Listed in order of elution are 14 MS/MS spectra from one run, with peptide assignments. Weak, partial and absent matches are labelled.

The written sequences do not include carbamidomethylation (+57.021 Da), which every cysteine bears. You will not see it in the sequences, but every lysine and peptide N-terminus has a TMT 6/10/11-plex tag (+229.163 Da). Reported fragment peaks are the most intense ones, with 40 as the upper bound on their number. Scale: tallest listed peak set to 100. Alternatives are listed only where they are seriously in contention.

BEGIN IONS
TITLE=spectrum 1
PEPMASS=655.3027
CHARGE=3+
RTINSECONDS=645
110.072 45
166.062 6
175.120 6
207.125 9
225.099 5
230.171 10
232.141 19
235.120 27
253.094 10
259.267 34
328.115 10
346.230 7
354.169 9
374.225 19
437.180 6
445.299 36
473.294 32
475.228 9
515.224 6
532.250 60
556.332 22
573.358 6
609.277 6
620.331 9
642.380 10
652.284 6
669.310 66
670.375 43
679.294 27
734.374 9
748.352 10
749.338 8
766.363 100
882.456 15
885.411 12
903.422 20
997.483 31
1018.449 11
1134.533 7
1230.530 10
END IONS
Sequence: GSVM(+15.99)NPN(+0.98)DHPHGGGEGR (leaning); else GSVM(+15.99)NPNDHPHGGGEGR isolated at M+1 (doubtful)
A deamidated peptide is hard to tell from a heavier isotope of the unmodified one.
Taxon: Bacillus subtilis
Fragment assignments for the leading candidate: 110.072 [imm(H)], 175.120 [y1], 207.125 [internal-HP-CO], 225.099 [internal-DH-CO], 230.171 [whole tag], 232.141 [y2], 235.120 [internal-HP], 253.094 [internal-DH], 328.115 [internal-PN(+0.98)D], 346.230 [a2], 374.225 [b2], 445.299 [a3], 473.294 [b3], 475.228 [y5], 515.224 [y6-NH3], 532.250 [y6], 556.332 [b4-CH4SO], 620.331 [b4], 652.284 [y7-NH3], 669.310 [y7], 670.375 [b5-CH4SO], 734.374 [b5], 748.352 [y8-H2O], 749.338 [y8-NH3], 766.363 [y8], 882.456 [b7-CH4SO], 885.411 [y9-H2O], 903.422 [y9], 997.483 [b8-CH4SO], 1018.449 [y10], 1230.530 [y12]

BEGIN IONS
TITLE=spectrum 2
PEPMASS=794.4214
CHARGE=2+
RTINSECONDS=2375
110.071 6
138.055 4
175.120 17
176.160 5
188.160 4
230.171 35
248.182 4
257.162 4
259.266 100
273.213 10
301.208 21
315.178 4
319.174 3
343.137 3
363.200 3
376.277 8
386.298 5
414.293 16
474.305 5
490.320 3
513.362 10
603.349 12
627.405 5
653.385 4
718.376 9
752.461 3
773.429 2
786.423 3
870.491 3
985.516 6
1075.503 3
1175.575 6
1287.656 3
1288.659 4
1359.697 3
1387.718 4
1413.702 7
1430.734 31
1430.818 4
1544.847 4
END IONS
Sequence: AIVNQDDETVVR (fairly confident)
Monoisotopic mass: 1586.8467 Da
Explained intensity: 44%
Cleavages seen: 8 of 11
Taxon: Bacillus subtilis
Fragment assignments: 175.120 [y1], 230.171 [whole tag], 257.162 [y2-NH3], 273.213 [a1], 301.208 [b1], 386.298 [a2], 414.293 [b2], 474.305 [y4], 513.362 [b3], 603.349 [y5], 627.405 [b4], 718.376 [y6], 870.491 [b6], 985.516 [b7], 1075.503 [y9], 1287.656 [y11], 1288.659 [y11 iso1]

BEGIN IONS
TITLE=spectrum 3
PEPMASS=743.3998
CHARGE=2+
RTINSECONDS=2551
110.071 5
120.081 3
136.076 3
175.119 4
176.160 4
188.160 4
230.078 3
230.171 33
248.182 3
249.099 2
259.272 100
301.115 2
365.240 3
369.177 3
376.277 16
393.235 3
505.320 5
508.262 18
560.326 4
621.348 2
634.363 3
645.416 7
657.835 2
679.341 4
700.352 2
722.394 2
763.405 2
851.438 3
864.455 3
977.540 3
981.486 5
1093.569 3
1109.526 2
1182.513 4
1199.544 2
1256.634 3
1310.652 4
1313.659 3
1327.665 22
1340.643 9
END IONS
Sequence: YDLTEEEK isolated at M+1 (confident)
Monoisotopic mass: 1483.7812 Da
Explained intensity: 33%
Cleavages seen: 7 of 7
Taxon: Bacillus subtilis
Fragment assignments: 136.076 [imm(Y)], 230.171 [whole tag], 365.240 [a1], 376.277 [y1], 393.235 [b1], 505.320 [y2], 508.262 [b2], 621.348 [b3], 634.363 [y3], 722.394 [b4], 763.405 [y4], 851.438 [b5], 864.455 [y5], 977.540 [y6], 1109.526 [b7]

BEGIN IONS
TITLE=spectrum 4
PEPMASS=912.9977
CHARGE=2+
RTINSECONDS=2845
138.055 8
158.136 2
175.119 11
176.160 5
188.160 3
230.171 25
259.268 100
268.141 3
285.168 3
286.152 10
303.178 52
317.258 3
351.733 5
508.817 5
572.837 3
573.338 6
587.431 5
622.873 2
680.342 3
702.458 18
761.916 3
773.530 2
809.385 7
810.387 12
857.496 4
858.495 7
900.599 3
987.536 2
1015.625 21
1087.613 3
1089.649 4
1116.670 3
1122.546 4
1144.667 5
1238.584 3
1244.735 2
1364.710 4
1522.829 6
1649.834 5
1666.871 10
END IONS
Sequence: KDVVDEVYDQR isolated at M+1 (confident)
Monoisotopic mass: 1822.9831 Da
Explained intensity: 51%
Cleavages seen: 7 of 10
Taxon: Bacillus subtilis
Fragment assignments: 175.119 [y1], 230.171 [whole tag], 285.168 [y2-H2O], 286.152 [y2-NH3], 303.178 [y2], 572.837 [b6++], 573.338 [b6++ iso1], 587.431 [b1], 680.342 [y5], 702.458 [b2], 773.530 [a3], 809.385 [y6], 810.387 [y6 iso1], 900.599 [b4], 1015.625 [b5], 1116.670 [a6], 1122.546 [y9], 1144.667 [b6]

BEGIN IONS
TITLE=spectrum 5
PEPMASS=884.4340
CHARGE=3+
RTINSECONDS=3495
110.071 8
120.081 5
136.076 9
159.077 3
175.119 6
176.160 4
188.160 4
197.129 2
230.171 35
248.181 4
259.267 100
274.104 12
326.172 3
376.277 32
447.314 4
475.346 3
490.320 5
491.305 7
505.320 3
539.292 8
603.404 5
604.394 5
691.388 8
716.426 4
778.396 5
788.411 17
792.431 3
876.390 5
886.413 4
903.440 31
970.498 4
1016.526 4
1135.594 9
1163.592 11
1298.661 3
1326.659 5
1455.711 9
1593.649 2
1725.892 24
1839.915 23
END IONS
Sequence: TREGN(+0.98)DLFYEM(+15.99)SDSGVIN(+0.98)K (leaning); else TREGN(+0.98)DLFYEM(+15.99)SDSGVINK isolated at M+1 (doubtful)
A deamidated peptide is hard to tell from a heavier isotope of the unmodified one.
Taxon: Bacillus subtilis
Fragment assignments for the leading candidate: 120.081 [imm(F)], 136.076 [imm(Y)], 230.171 [whole tag], 376.277 [y1], 491.305 [y2], 604.394 [y3], 788.411 [b5], 886.413 [b6-NH3], 903.440 [b6], 1016.526 [b7], 1135.594 [a8], 1163.592 [b8], 1298.661 [a9], 1326.659 [b9], 1455.711 [b10]

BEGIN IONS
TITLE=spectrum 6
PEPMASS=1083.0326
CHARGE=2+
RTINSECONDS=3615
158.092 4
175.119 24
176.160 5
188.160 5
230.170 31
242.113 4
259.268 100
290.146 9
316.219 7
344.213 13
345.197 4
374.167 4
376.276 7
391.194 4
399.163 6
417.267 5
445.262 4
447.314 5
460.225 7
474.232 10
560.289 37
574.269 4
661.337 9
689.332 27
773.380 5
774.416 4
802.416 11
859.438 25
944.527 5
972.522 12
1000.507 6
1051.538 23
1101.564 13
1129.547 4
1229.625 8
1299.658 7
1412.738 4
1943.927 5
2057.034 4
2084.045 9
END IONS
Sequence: NTDELGLEQVGIEM(+15.99)TDR (confident)
Monoisotopic mass: 2164.0521 Da
Explained intensity: 61%
Cleavages seen: 12 of 16
Taxon: Bacillus subtilis
Fragment assignments: 158.092 [y1-NH3], 175.119 [y1], 230.170 [whole tag], 290.146 [y2], 316.219 [a1], 344.213 [b1], 374.167 [y3-NH3], 391.194 [y3], 417.267 [a2], 445.262 [b2], 474.232 [y4-CH4SO], 560.289 [b3], 661.337 [a4], 689.332 [b4], 773.380 [y7-CH4SO], 774.416 [a5], 802.416 [b5], 859.438 [b6], 944.527 [a7], 972.522 [b7], 1000.507 [y9-CH4SO], 1101.564 [b8], 1129.547 [y10-CH4SO], 1229.625 [b9], 1299.658 [y12-CH4SO], 1412.738 [y13-CH4SO]

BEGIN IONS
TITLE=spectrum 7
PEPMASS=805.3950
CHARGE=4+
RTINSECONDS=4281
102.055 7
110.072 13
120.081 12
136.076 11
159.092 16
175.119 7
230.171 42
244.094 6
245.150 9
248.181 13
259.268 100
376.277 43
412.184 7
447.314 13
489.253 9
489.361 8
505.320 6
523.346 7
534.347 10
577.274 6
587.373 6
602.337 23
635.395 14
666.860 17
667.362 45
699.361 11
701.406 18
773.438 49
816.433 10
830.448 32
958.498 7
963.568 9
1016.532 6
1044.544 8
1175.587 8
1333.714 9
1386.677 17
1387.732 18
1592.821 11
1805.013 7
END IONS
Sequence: DGSIVEWTGDEDADTPHSITNITSAK isolated at M+1 (leaning); else DGSIVEWTGDEDADTPHSITN(+0.98)ITSAK (doubtful)
A deamidated peptide is hard to tell from a heavier isotope of the unmodified one.
Taxon: Bacillus subtilis
Fragment assignments for the leading candidate: 102.055 [imm(E)], 110.072 [imm(H)], 159.092 [imm(W)], 230.171 [whole tag], 376.277 [y1], 447.314 [y2], 489.253 [b3], 534.347 [y3], 602.337 [b4], 635.395 [y4], 701.406 [b5], 830.448 [b6], 963.568 [y7], 1016.532 [b7]

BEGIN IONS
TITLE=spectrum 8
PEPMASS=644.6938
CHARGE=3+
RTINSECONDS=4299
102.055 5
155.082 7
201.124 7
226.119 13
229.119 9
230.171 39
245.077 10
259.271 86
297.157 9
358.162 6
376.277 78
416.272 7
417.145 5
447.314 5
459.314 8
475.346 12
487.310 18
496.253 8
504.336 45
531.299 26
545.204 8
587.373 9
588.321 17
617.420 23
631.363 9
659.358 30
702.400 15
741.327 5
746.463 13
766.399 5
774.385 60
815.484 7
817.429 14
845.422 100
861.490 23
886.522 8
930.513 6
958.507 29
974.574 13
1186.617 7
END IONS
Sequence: SVDGAN(+0.98)AILDELQK (confident)
Monoisotopic mass: 1931.0617 Da
Explained intensity: 74%
Cleavages seen: 12 of 13
Taxon: Bacillus subtilis
Fragment assignments: 102.055 [imm(E)], 201.124 [internal-LD-CO], 229.119 [internal-LD], 230.171 [whole tag], 245.077 [internal-DE], 358.162 [internal-LDE], 376.277 [y1], 416.272 [b2], 487.310 [y2-NH3], 504.336 [y2], 531.299 [b3], 588.321 [b4], 617.420 [y3], 631.363 [a5], 659.358 [b5], 746.463 [y4], 774.385 [b6], 817.429 [a7], 845.422 [b7], 861.490 [y5], 930.513 [a8], 958.507 [b8], 974.574 [y6], 1186.617 [b10]

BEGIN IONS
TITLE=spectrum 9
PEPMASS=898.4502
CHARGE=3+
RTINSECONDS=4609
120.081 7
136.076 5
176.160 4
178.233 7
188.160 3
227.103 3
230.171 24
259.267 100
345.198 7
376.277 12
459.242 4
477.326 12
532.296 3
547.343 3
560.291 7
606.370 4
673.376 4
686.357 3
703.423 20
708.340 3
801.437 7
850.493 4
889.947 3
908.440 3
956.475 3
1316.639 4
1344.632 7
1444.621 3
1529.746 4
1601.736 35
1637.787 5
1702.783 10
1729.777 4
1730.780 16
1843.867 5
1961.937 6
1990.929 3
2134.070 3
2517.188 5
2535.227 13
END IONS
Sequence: DNTLQYQTEAADELFPETK + a sodium ion in place of a proton (+21.982 Da) (site open) (fairly confident)
Taxon: Bacillus subtilis
Fragment assignments: 120.081 [imm(F)], 136.076 [imm(Y)], 227.103 [internal-PE], 230.171 [whole tag], 345.198 [b1], 376.277 [y1], 459.242 [b2], 477.326 [y2], 532.296 [a3], 560.291 [b3], 606.370 [y3], 673.376 [b4], 703.423 [y4], 801.437 [b5], 850.493 [y5], 1316.639 [a9], 1344.632 [b9], 1601.736 [b12], 1702.783 [a13], 1730.780 [b13], 1843.867 [b14], 1990.929 [b15], 2134.070 [y16]

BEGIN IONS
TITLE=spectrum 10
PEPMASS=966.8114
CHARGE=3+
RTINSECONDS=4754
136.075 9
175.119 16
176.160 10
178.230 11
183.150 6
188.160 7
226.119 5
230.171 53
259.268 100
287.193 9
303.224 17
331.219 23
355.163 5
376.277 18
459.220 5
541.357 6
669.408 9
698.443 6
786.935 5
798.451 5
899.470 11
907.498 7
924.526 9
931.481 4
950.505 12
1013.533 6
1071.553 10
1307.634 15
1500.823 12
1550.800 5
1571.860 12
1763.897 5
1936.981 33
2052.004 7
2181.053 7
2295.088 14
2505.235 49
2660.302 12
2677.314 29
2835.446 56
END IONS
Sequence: TPINEDGTVEIITEGSEEGLQIM(+15.99)R plus a sodium ion in place of a proton (+21.982 Da), site not determined (tentative)
Fragment assignments: 175.119 [y1], 230.171 [whole tag], 303.224 [a1], 331.219 [b1], 541.357 [b3], 669.408 [y6-CH4SO], 798.451 [y7-CH4SO], 899.470 [b6], 1071.553 [y10-CH4SO], 1307.634 [b10], 1763.897 [b14]

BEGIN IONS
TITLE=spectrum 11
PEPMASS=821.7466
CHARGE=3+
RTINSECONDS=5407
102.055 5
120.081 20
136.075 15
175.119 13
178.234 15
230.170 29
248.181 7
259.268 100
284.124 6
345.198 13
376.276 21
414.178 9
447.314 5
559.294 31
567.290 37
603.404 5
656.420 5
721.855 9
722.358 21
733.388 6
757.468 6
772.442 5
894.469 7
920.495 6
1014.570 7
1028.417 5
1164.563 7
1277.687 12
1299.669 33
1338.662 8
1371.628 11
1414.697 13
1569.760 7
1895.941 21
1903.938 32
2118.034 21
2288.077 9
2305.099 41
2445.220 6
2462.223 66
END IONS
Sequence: DVDYVVEDGQVVIVDSFTGR + a sodium ion in place of a proton (+21.982 Da) (site open) (fairly confident)
Taxon: Bacillus subtilis
Fragment assignments: 102.055 [imm(E)], 120.081 [imm(F)], 136.075 [imm(Y)], 175.119 [y1], 230.170 [whole tag], 345.198 [b1], 559.294 [b3], 567.290 [y5], 722.358 [b4], 894.469 [y8], 920.495 [b6], 1277.687 [y12], 1371.628 [b10], 1414.697 [y13], 1569.760 [b12]

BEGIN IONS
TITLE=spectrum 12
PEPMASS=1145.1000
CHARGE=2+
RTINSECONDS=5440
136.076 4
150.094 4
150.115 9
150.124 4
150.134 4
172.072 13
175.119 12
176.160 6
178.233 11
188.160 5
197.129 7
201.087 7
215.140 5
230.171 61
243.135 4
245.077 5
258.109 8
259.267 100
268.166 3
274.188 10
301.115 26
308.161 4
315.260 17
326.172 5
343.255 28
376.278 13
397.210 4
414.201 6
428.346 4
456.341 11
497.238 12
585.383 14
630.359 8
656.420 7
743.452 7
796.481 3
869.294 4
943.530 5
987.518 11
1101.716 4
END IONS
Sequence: IIEASAEELDEVEGIGEVR isolated at M+2 (confident)
Monoisotopic mass: 2286.1794 Da
Explained intensity: 42%
Cleavages seen: 10 of 18
Taxon: Bacillus subtilis
Fragment assignments: 175.119 [y1], 230.171 [whole tag], 274.188 [y2], 315.260 [a1], 343.255 [b1], 428.346 [a2], 456.341 [b2], 585.383 [b3], 630.359 [y6], 656.420 [b4], 743.452 [b5], 796.481 [b6-H2O], 943.530 [b7], 987.518 [y9]

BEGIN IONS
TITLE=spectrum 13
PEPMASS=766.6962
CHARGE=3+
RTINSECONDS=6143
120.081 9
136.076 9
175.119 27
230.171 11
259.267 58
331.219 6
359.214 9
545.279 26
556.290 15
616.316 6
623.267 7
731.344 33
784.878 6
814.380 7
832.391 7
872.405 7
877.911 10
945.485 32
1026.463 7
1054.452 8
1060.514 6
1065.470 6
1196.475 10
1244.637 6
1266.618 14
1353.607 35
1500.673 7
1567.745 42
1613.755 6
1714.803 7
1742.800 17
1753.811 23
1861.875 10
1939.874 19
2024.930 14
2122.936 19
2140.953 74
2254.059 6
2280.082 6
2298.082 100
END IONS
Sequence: EADADTAEAIDFLEFYAR + a sodium ion in place of a proton (+21.982 Da) (site open) (fairly confident)
Taxon: Bacillus subtilis
Fragment assignments: 120.081 [imm(F)], 136.076 [imm(Y)], 175.119 [y1], 230.171 [whole tag], 331.219 [a1], 359.214 [b1], 545.279 [b3], 556.290 [y4], 616.316 [b4], 731.344 [b5], 814.380 [b6-H2O], 832.391 [b6], 945.485 [y7], 1026.463 [a8], 1054.452 [b8], 1060.514 [y8], 1244.637 [y10], 1353.607 [b11], 1500.673 [b12], 1567.745 [y13], 1613.755 [b13], 1714.803 [a14], 1742.800 [b14], 1753.811 [y15], 1939.874 [y17], 2298.082 [prec]

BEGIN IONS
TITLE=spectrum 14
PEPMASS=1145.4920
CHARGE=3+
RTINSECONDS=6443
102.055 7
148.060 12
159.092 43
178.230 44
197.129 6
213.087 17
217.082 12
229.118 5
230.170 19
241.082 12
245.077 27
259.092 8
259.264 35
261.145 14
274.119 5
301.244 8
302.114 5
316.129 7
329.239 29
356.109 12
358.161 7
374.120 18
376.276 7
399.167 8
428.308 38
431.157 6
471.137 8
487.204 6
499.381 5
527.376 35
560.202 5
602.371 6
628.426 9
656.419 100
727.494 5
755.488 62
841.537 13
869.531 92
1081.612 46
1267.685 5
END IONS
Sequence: VVVEVNPDWEEDDEEDWEDELDEELE (fairly confident)
Monoisotopic mass: 3433.4572 Da
Explained intensity: 87%
Cleavages seen: 10 of 25
Taxon: Bacillus subtilis
Fragment assignments: 102.055 [imm(E)], 148.060 [y1], 159.092 [imm(W)], 213.087 [internal-PD], 217.082 [internal-ED-CO], 229.118 [internal-VE], 230.170 [whole tag], 241.082 [internal-EE-H2O], 245.077 [internal-ED], 259.092 [internal-EE], 261.145 [y2], 274.119 [internal-DW-CO], 301.244 [a1], 302.114 [internal-DW], 316.129 [internal-WE], 329.239 [b1], 356.109 [internal-EED-H2O], 358.161 [internal-DEL], 374.120 [internal-EED], 399.167 [internal-PDW], 428.308 [b2], 431.157 [internal-DWE], 487.204 [internal-EDEL], 499.381 [a3], 527.376 [b3], 560.202 [internal-DWEE], 628.426 [a4], 656.419 [b4], 727.494 [a5], 755.488 [b5], 841.537 [a6], 869.531 [b6], 1081.612 [b8], 1267.685 [b9]

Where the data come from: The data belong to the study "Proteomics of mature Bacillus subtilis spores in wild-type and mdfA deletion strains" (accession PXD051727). The sample was obtained from Bacillus subtilis PY79. Spores lysed in 8 M urea, reduced with TCEP, alkylated with chloroacetamide, digested with LysC and trypsin, C18 desalted, TMT10plex labelled, high-pH reversed-phase fractionated into 8 fractions; nano-UPLC C18 with Orbitrap Fusion Lumos HCD data-dependent acquisition. The sample: strain: PY79; material: mature spores; extract: high pH reversed-phase peptide fraction; fraction: 1. The peptides result from digestion with trypsin.